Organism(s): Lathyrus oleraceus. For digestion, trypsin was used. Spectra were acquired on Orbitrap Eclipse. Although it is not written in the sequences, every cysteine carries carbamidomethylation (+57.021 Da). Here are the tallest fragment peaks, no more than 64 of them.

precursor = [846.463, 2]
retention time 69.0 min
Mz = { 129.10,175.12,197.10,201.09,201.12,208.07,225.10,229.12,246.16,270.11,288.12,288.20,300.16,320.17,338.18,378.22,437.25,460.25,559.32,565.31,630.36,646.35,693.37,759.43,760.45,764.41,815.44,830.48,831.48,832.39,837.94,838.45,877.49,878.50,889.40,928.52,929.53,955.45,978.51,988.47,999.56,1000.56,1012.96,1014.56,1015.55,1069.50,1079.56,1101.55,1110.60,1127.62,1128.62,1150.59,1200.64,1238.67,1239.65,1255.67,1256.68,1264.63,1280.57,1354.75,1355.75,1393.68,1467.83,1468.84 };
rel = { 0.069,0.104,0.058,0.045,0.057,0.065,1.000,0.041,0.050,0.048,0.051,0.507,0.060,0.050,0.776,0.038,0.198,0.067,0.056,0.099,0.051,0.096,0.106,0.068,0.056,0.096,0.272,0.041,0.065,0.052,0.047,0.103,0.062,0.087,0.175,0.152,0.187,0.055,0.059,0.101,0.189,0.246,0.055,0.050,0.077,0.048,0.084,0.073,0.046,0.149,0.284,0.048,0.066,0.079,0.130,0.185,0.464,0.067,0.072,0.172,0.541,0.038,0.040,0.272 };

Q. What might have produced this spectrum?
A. SHIVQQAIGQAVGDLR
Posterior probability: 99%

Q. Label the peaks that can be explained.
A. 225.10: b2 | 338.18: b3 | 288.20: y2 | 815.44: y8 | 437.25: b4 | 999.56: y10 | 1255.67: y12 | 1354.75: y13 | 928.52: y9 | 1127.62: y11 | 693.37: b6 | 175.12: y1 | 565.31: b5 | 764.41: b7 | 460.25: y4 | 877.49: b8 | 197.10: a2 | 201.12: internal DL-CO | 559.32: y5 | 630.36: y6 | 320.17: b3-H2O | 837.94: precursor-NH3++ | 1110.60: y11-NH3 | 229.12: internal DL | 1467.83: y14

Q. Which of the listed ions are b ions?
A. b2, b3, b4, b5, b6, b7 and b8.

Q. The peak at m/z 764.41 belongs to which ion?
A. mz=764.41; ion=b7; description=the first 7 residues (SHIVQQA), charge 1+

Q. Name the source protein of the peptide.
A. Chloroplast protein import component Toc159 (Q9LKR1, Pisum sativum), residues 979 to 994 (other genes whose proteins hold it: 3).